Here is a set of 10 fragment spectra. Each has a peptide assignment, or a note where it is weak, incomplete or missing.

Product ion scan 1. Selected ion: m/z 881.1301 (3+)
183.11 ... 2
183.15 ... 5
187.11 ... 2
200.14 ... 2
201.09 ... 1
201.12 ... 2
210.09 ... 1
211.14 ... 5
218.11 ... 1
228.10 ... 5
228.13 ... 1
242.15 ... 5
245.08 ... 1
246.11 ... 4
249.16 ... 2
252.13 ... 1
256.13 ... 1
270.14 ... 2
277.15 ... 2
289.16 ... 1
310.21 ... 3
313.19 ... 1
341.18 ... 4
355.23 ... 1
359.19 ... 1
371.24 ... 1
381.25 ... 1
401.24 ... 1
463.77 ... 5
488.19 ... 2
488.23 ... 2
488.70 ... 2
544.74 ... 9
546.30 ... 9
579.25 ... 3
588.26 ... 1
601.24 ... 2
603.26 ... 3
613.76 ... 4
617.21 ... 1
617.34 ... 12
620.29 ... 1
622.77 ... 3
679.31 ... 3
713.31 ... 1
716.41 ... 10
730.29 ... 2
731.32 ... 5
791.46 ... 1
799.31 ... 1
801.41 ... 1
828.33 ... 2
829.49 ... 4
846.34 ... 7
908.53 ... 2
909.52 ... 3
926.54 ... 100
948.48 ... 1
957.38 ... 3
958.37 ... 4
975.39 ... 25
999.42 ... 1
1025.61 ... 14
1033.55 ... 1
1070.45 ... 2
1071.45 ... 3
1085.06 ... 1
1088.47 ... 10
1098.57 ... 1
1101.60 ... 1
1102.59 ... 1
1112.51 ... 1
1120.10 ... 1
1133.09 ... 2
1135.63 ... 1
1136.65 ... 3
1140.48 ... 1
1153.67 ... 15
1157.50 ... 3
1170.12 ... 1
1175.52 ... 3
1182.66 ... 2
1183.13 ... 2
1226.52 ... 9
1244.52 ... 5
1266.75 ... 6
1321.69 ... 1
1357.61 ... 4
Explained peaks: y2 +NR (289.16) | y5 +GTV (546.30) | y6 +A (617.34) | y7 +V (716.41) | y8 +L (829.49) | y9 +P (926.54) | y9 2+ (463.77) | y10 +V (1025.61) | y11 +Q (1153.67) | y12 +L (1266.75) | b2 +[+57.0215]-TS (246.11) | b3 +I (359.19) | b4 +E (488.23) | b5 +D (603.26) | b6 +Q (731.32) | b7 +D (846.34) | b8 +E (975.39) | b9 +L (1088.47) | b10 +S (1175.52) | y9-H2O (908.53) | y9-NH3 (909.52) | y11-NH3 (1136.65) | y21-H2O 2+ (1133.09) | b2-H2O (228.10) | b3-H2O (341.18) | b6-H2O (713.31) | b7-H2O (828.33) | b8-H2O (957.38) | b8-NH3 (958.37) | b9-NH3 (1071.45) | b10-H2O (1157.50) | b11-H2O (1244.52) | b12-H2O (1357.61) | a2 (218.11) | int SI-H2O (183.11) | int PL-CO (183.15) | int QV-CO (200.14) | int SI (201.12) | int PL (211.14) | int QV (228.13) | int LQ (242.15) | int ED (245.08) | int VPL (310.21) | int LLQ (355.23) | int PLVA (381.25) | int LSSL (401.24)
Possible sequences:
  [+57.0215]-TSIEDQDELSSLLQVPLVAGTVNR (fair, 65%)
Measured neutral mass: 2640.368 Da

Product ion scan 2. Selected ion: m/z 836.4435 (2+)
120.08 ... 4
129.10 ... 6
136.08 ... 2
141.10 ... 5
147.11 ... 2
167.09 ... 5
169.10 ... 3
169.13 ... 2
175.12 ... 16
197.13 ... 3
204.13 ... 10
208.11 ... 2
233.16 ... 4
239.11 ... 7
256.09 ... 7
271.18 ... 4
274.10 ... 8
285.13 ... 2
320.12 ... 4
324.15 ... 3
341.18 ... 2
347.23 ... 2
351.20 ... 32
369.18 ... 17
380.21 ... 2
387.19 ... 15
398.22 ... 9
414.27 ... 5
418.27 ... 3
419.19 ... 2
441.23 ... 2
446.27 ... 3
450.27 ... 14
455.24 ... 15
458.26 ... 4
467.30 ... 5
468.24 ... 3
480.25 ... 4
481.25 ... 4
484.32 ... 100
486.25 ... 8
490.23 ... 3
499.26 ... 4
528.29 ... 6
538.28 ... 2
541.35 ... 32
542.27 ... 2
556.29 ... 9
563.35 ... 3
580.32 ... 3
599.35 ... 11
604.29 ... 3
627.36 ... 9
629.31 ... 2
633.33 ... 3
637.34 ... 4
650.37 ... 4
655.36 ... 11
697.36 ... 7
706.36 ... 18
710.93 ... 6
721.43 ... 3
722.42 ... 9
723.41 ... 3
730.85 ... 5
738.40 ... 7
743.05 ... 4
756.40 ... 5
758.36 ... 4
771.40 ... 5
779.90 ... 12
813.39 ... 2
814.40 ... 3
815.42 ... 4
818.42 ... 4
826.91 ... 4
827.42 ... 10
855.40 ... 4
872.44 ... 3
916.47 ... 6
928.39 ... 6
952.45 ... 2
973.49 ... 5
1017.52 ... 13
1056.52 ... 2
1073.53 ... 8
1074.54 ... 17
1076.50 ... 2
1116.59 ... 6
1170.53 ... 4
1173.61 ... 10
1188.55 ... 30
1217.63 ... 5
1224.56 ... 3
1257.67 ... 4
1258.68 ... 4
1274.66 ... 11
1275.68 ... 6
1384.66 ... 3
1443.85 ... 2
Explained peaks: y1 +R (175.12) | y4 +PVI (484.32) | y5 +D (599.35) | y7 +TD (815.42) | y8 +T (916.47) | y9 +T (1017.52) | y10 +V (1116.59) | y11 +T (1217.63) | y12 2+ +H[+57.0215] (706.36) | y13 2+ +F (779.90) | b3 +IFH[+57.0215] (455.24) | b4 +T (556.29) | b5 +V (655.36) | b6 +T (756.40) | b9 +TTD (1073.53) | b10 +D (1188.55) | b12 +PV (1384.66) | y2-NH3 (271.18) | y4-NH3 (467.30) | b4-H2O (538.28) | b5-H2O (637.34) | b6-H2O (738.40) | b10-H2O (1170.53) | a2 (233.16) | a4 (528.29) | a5 (627.36) | int PV-CO (169.13) | int PV (197.13) | int FH[+57.0215]TV (542.27) | immonium F (120.08)
Possible sequences:
  IFH[+57.0215]TVTTTDDPVIR (tentative, 45%)
  IFHTVTTTD[+57.0215]DPVIR (speculative, 10%)
Positional isomers that this scan does not fully resolve.
Measured neutral mass: 1670.872 Da

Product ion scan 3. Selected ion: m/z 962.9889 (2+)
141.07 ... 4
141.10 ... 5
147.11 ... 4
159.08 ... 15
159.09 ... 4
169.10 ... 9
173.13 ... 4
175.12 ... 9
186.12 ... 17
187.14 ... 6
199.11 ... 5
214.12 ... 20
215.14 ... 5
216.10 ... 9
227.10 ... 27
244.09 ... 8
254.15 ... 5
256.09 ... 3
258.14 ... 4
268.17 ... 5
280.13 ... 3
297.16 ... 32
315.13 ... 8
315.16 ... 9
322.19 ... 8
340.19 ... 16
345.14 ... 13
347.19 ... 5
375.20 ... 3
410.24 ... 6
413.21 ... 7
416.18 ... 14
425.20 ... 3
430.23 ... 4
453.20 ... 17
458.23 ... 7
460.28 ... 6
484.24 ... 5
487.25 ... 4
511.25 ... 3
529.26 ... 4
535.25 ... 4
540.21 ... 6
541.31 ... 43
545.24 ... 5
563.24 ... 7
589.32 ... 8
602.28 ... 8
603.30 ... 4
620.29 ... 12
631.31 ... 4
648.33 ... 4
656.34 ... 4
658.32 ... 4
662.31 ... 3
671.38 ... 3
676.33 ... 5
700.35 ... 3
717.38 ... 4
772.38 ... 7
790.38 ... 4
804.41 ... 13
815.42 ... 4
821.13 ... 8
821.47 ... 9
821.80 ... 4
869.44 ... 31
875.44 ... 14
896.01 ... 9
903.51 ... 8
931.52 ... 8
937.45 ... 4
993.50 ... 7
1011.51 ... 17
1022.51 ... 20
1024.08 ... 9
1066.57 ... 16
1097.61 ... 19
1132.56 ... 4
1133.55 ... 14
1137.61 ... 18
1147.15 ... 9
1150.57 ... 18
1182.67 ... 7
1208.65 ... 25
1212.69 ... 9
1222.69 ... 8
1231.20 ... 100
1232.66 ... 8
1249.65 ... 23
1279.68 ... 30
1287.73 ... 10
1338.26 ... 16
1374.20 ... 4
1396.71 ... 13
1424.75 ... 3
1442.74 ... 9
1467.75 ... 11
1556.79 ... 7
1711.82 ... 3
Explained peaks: y1 +K (147.11) | y3 +AE (347.19) | y4 +L (460.28) | y5 +E (589.32) | y6 +Q (717.38) | y7 +S (804.41) | y8 +A (875.44) | y9 +F (1022.51) | y10 +Q (1150.57) | y11 +V (1249.65) | y12 +F (1396.71) | y13 +A (1467.75) | b2 +IT (215.14) | b4 +GE[+57.0215] (458.23) | b5 +A (529.26) | b6 +F (676.33) | y2-H2O (258.14) | y6-NH3 (700.35) | y10-H2O (1132.56) | y10-NH3 (1133.55) | b3-H2O (254.15) | b5-H2O (511.25) | b6-H2O (658.32) | a2 (187.14) | a4 (430.23) | a6 (648.33)
Possible sequences:
  ITGE[+57.0215]AFVQFASQELAEK (tentative, 60%)
  [+57.0215]-ITGEAFVQFASQELAEK (speculative, 10%)
Positional isomers that this scan does not fully resolve.
Measured neutral mass: 1923.963 Da

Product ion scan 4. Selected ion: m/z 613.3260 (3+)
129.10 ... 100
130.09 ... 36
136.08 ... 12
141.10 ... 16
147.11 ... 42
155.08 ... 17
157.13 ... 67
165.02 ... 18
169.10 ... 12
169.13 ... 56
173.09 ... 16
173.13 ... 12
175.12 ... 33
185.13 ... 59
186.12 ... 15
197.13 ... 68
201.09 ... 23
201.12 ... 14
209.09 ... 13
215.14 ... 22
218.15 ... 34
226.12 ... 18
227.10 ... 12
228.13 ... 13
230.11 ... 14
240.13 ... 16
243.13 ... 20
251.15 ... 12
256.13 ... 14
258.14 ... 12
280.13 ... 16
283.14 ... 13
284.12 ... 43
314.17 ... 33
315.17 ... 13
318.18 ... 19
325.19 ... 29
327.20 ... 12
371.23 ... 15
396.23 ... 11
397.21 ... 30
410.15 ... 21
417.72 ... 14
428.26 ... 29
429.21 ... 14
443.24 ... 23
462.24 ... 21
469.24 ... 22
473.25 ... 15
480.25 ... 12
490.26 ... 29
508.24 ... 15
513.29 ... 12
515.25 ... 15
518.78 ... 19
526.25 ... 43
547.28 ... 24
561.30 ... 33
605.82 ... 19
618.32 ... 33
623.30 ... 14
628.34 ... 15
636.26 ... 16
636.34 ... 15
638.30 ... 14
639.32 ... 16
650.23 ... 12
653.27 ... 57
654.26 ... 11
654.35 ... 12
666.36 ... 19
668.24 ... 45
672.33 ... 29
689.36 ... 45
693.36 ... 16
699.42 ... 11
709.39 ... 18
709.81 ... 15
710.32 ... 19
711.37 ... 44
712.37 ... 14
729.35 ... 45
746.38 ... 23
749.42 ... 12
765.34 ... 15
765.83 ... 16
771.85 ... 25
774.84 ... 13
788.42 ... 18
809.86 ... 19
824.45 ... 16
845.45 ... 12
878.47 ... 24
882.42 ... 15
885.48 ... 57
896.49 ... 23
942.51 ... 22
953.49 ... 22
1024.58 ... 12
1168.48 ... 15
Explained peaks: y1 +K (147.11) | y4 +TQN (490.26) | y5 +A (561.30) | y6 +Q (689.36) | y7 +V (788.42) | y8 +P (885.48) | y8 2+ (443.24) | b2 +EK (258.14) | b3 +L (371.23) | b6 +PGE[+57.0215] (711.37) | b7 +L (824.45) | b8 +E (953.49) | y1-H2O (129.10) | y1-NH3 (130.09) | y6-NH3 (672.33) | b2-H2O (240.13) | b6-H2O (693.36)
Possible sequences:
  EKLPGE[+57.0215]LEPVQATQNK (tentative, 40%)
  [+57.0215]-EKLPGELEPVQATQNK (speculative, 5%)
Positional isomers that this scan does not fully resolve.
Measured neutral mass: 1836.956 Da

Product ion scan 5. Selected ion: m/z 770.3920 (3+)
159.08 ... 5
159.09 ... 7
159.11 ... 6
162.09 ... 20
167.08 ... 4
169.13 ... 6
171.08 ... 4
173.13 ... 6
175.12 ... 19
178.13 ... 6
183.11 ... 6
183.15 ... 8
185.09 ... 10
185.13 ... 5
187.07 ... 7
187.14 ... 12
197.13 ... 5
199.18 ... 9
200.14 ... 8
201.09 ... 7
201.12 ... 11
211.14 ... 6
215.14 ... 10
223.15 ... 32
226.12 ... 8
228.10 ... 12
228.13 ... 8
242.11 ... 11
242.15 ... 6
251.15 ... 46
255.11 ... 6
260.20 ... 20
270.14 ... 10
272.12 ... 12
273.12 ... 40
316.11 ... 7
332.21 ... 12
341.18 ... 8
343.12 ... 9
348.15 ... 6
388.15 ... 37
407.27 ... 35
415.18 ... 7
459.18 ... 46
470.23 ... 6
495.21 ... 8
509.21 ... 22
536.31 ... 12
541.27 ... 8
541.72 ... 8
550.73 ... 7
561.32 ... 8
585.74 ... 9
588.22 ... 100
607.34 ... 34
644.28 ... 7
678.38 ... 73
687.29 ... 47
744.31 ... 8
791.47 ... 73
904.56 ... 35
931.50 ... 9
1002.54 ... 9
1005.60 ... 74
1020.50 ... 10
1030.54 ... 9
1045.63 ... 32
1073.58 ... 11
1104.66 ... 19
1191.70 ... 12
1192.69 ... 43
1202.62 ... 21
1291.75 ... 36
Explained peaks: y2 +LK (260.20) | y3 +F (407.27) | y4 +E (536.31) | y5 +A (607.34) | y6 +A (678.38) | y7 +L (791.47) | y8 +L (904.56) | y9 +T (1005.60) | y10 +V (1104.66) | y11 +S (1191.70) | b2 +[+57.0215]-SQ (273.12) | b3 +D (388.15) | b4 +A (459.18) | b5 +E (588.22) | b6 +V (687.29) | b7 +G (744.31) | b2-H2O (255.11) | int GT (159.08) | int VT-CO (173.13) | int VT-H2O (183.11) | int LA (185.13) | int DA (187.07) | int TL-CO (187.14) | int TL-H2O (197.13) | int AE (201.09) | int VT (201.12) | int TL (215.14) | int VGD (272.12) | int DAE (316.11) | int AEF (348.15) | int DAEV (415.18)
Possible sequences:
  [+57.0215]-SQDAEVGDGTTSVTLLAAEFLK (fair, 75%)
Measured neutral mass: 2308.154 Da

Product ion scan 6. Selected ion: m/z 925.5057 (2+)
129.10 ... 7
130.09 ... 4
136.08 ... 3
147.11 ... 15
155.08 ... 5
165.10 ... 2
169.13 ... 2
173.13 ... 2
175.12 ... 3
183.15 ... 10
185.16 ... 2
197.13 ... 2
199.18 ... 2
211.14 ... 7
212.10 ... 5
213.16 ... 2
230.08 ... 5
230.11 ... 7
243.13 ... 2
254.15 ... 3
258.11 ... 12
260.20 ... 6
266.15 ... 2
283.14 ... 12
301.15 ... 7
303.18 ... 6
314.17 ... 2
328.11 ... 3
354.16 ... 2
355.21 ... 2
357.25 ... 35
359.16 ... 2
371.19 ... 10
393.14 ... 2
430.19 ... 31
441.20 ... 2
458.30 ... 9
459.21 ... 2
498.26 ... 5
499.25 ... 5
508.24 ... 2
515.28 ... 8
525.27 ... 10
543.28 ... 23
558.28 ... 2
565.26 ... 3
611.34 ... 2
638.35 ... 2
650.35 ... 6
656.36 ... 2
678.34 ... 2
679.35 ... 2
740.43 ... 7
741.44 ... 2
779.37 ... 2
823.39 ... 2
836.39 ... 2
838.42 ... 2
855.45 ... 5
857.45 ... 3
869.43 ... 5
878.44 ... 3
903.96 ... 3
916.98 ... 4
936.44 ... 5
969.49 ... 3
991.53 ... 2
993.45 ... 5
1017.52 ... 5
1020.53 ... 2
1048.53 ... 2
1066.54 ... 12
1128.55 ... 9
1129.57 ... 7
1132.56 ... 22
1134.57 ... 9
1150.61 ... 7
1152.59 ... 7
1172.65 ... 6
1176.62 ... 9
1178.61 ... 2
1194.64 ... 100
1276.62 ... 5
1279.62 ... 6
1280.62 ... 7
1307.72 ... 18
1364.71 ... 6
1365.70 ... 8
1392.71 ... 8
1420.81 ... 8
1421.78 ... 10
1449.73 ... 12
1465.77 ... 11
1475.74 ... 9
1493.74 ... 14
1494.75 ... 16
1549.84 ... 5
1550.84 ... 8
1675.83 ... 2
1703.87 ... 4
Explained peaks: y1 +K (147.11) | y2 +L (260.20) | y3 +P (357.25) | y4 +T (458.30) | y10 (1194.64) | y11 +I (1307.72) | y12 +L (1420.81) | y13 +E (1549.84) | b3 +ATQ (301.15) | b4 +E (430.19) | b5 +L (543.28) | b6 +I (656.36) | b9 +PIE[+21.9819] (1017.52) | b10 +D (1132.56) | b11 +F (1279.62) | b12 +I (1392.71) | b13 +T (1493.74) | b15 +PL (1703.87) | y1-H2O (129.10) | y1-NH3 (130.09) | y10-H2O (1176.62) | b2-H2O (155.08) | b3-H2O (283.14) | b5-H2O (525.27) | b6-H2O (638.35) | b13-H2O (1475.74) | a5 (515.28) | a12 (1364.71) | precursor-NH3 2+ (916.98) | int IP-CO (183.15) | int IP (211.14) | int TQ-H2O (212.10) | int TQ (230.11) | int EL (243.13) | int QE (258.11) | int TQE (359.16) | int QEL (371.19) | b11 13C (1280.62) | b13 13C (1494.75) | y13 13C (1550.84)
Possible sequences:
  ATQELIPIEDFITPLK and a sodium ion in place of a proton (+21.982 Da), position not fixed by the fragments (good, 90%)
From protein: Large ribosomal subunit protein mL40 (MRPL40, Q9NQ50) | Location: 78-93 | Taxon: Homo sapiens | Measured neutral mass: 1848.997 Da

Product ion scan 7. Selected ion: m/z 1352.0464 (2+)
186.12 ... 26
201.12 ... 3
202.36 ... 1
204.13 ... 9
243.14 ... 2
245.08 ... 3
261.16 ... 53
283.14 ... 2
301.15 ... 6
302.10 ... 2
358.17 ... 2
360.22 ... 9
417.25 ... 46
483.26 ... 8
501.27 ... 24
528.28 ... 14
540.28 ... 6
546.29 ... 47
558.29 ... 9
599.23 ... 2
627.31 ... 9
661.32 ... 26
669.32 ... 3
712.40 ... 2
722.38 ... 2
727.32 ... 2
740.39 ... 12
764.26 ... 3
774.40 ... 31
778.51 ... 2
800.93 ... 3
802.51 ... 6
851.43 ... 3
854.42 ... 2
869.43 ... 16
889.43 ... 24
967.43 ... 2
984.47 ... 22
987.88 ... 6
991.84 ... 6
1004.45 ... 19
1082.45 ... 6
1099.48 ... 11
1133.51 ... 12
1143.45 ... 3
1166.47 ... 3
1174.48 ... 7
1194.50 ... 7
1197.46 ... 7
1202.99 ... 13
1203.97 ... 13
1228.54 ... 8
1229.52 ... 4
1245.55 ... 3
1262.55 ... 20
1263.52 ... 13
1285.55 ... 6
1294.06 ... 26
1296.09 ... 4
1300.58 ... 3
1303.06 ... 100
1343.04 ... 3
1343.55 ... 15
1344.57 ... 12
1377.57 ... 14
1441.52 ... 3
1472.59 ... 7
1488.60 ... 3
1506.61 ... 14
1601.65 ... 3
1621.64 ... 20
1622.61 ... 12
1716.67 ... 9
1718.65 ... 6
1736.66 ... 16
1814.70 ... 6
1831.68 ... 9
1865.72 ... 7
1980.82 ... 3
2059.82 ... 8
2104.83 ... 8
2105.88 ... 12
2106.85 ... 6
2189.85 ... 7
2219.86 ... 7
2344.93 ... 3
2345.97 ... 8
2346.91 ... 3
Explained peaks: y2 +GK (204.13) | y3 +G (261.16) | y4 +V (360.22) | y5 +G (417.25) | y6 +E (546.29) | y7 +D (661.32) | y8 +L (774.40) | y9 +D (889.43) | y10 +D (1004.45) | y11 +E (1133.51) | y12 +E (1262.55) | y13 +D (1377.57) | y14 +E (1506.61) | y15 +D (1621.64) | y16 +D (1736.66) | y17 +E (1865.72) | b2 +SL (201.12) | b5 +GKD (501.27) | b6 +G (558.29) | b10 (1082.45) | b11 +D (1197.46) | b13 +ED (1441.52) | y2-H2O (186.12) | y3-H2O (243.14) | y6-H2O (528.28) | y14-H2O (1488.60) | y16-H2O (1718.65) | y20-H3PO4 (2104.83) | y21-H3PO4 (2219.86) | y22-H3PO4 2+ (1174.48) | y23-H3PO4 2+ (1202.99) | b5-H2O (483.26) | b6-H2O (540.28) | b7-H3PO4 (627.31) | b8-H3PO4 (740.39) | b9-H3PO4 (869.43) | b10-H3PO4 (984.47) | b11-H3PO4 (1099.48) | b12-H3PO4 (1228.54) | b14-H3PO4 (1472.59) | b15-H3PO4 (1601.65) | b16-H3PO4 (1716.67) | b17-H3PO4 (1831.68) | b19-H3PO4 (2059.82) | b22-H3PO4 (2344.93) | precursor-H3PO4 2+ (1303.06) | precursor-H2O 2+ (1343.04) | int ED (245.08) | int GKD (301.15) | int DEG (302.10)
Possible sequences:
  SLGKDGS[+79.9663]LEDDEDEEDDLDEGVGGK (firm, 99%)
Monoisotopic mass: 2702.0604 Da | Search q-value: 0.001 | From protein: General transcription factor 3C polypeptide 1 (GTF3C1, Q12789) | Location: 1605-1629 | Taxon: Homo sapiens | Measured neutral mass: 2702.078 Da

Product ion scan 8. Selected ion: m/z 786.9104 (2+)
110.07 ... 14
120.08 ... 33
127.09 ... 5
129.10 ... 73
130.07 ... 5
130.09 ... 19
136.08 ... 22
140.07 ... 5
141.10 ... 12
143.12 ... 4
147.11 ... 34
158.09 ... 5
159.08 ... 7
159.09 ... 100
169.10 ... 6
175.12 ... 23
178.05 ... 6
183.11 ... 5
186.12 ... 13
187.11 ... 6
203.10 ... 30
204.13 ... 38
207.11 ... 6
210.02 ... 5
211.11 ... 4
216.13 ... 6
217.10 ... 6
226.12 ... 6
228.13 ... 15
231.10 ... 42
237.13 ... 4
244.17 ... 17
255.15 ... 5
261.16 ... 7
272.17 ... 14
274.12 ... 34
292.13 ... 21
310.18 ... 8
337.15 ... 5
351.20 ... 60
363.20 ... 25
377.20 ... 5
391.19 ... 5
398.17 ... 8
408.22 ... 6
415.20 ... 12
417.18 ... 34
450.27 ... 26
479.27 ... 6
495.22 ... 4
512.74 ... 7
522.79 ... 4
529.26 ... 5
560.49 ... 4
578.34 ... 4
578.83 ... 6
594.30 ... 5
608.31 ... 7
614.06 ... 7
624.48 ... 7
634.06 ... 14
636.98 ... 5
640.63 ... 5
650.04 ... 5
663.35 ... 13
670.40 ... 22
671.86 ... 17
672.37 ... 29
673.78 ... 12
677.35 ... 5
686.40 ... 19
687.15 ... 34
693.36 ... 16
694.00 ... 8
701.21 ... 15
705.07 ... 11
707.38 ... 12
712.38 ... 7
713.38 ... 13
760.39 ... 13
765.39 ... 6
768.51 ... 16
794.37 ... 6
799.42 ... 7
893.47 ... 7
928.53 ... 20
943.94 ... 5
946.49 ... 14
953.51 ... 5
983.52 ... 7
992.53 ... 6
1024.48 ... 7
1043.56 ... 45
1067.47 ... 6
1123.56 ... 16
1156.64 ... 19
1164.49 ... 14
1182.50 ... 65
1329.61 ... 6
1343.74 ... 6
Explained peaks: y1 +K (147.11) | y2 +G (204.13) | y3 +F (351.20) | y4 +V (450.27) | y6 +HV (686.40) | y8 +GK[+57.0215] (928.53) | y9 +D (1043.56) | y10 +L (1156.64) | y10 2+ (578.83) | y11 2+ +W (671.86) | b2 +TE (231.10) | b3 +W (417.18) | b8 (1024.48) | b8 2+ (512.74) | b9 +V (1123.56) | y1-H2O (129.10) | y1-NH3 (130.09) | y2-H2O (186.12) | y2-NH3 (187.11) | y11-NH3 2+ (663.35) | a2 (203.10) | int HV (237.13) | int WLD (415.20) | int GK[+57.0215]HV (479.27) | immonium H (110.07) | immonium F (120.08) | immonium W (159.09)
Possible sequences:
  TEWLDGK[+57.0215]HVVFGK (fair, 70%)
Measured neutral mass: 1571.806 Da

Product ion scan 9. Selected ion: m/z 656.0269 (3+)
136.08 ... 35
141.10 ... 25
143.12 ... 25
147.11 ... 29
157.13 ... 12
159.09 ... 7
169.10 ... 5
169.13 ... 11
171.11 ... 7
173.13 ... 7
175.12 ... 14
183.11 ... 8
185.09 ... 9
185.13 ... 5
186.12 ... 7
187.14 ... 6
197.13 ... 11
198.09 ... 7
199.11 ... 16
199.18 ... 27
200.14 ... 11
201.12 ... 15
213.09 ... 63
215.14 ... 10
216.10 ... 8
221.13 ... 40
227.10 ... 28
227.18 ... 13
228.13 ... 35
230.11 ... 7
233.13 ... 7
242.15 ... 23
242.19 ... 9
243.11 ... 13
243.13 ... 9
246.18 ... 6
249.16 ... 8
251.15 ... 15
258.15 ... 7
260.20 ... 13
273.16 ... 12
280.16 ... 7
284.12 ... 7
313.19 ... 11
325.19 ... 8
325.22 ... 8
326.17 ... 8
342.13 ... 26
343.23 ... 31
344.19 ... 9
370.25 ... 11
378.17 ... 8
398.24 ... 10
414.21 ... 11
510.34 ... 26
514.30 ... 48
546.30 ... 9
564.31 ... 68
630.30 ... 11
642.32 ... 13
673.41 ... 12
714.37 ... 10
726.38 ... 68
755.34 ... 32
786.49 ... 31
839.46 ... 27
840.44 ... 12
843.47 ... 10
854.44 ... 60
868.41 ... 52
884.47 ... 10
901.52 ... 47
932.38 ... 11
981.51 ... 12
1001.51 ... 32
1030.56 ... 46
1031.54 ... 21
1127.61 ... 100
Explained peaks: y1 +K (147.11) | y2 +I (260.20) | y3 2+ +L (187.14) | y4 +H (510.34) | y5 +Y (673.41) | y6 +L (786.49) | y7 +D (901.52) | y8 +E (1030.56) | y9 +P (1127.61) | y9 2+ (564.31) | y14 3+ (546.30) | b2 +[+57.0215]-SK (273.16) | b5 +GLA (514.30) | b7 +PD (726.38) | b8 +L (839.46) | y2-H2O (242.19) | int GLA (242.15) | int APD (284.12) | int PDL (326.17) | int PED (342.13) | int KGLA (370.25) | int LYH (414.21) | int PEDLYH (755.34) | immonium Y (136.08)
Possible sequences:
  [+57.0215]-SKGLAPDLPEDLYHLIK (tentative, 40%)
  SK[+57.0215]GLAPDLPEDLYHLIK (speculative, 25%)
Positional isomers that this scan does not fully resolve.
Measured neutral mass: 1965.059 Da

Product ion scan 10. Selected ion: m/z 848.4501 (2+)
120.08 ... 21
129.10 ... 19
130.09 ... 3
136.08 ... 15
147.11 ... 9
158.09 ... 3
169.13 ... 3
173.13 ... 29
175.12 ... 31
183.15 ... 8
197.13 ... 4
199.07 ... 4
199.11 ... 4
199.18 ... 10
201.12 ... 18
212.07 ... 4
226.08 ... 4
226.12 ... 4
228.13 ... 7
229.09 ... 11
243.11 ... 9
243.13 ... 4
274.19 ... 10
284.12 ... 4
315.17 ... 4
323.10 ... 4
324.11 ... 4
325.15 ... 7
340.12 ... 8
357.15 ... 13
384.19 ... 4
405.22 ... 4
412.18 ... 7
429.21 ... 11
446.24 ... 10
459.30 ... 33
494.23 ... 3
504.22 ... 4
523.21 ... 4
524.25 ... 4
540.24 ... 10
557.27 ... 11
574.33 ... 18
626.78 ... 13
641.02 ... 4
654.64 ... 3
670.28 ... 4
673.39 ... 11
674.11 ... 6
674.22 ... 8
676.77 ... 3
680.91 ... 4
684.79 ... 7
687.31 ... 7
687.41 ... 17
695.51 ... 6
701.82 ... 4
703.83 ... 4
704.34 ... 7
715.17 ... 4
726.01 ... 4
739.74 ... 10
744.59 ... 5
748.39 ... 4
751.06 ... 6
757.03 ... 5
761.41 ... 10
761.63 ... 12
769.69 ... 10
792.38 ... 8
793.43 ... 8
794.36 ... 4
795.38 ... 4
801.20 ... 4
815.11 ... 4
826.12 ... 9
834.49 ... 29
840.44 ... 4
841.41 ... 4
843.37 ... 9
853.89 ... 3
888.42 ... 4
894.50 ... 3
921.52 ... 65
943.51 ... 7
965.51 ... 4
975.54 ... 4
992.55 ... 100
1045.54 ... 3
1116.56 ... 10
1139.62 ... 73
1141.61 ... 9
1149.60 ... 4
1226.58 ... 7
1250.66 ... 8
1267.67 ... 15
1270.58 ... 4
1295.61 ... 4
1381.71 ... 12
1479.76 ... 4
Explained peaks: y1 +R (175.12) | y2 +V (274.19) | y3 +K[+57.0215] (459.30) | y4 +D (574.33) | y5 +I (687.41) | y6 +F (834.49) | y7 +S (921.52) | y8 +A (992.55) | y9 +F (1139.62) | y10 +Q (1267.67) | y11 +N (1381.71) | y12 2+ +N (748.39) | b2 +SL (201.12) | b3 +N (315.17) | b4 +N (429.21) | b5 +Q (557.27) | b6 +F (704.34) | y1-NH3 (158.09) | y10-NH3 (1250.66) | b4-NH3 (412.18) | b5-NH3 (540.24) | b6-NH3 (687.31) | a2 (173.13) | int LN (228.13) | int NN (229.09) | int NQ (243.11) | int NNQF (504.22) | immonium F (120.08)
Possible sequences:
  SLNNQFASFIDK[+57.0215]VR (fair, 75%)
Measured neutral mass: 1694.886 Da

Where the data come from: Sample: Homo sapiens. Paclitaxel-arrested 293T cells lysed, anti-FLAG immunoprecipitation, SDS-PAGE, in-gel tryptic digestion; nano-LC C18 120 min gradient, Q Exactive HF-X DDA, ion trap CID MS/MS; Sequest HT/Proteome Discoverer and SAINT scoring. Recorded for this sample: strain: HEK293T; material: cells; treatment: paclitaxel (mitotic arrest); time: mitosis; medium: DMEM with 10% fetal bovine serum; extract: anti-FLAG immunoprecipitation, in-gel digest. Peptides were produced with trypsin as the protease. Note that fragmentation was by HCD.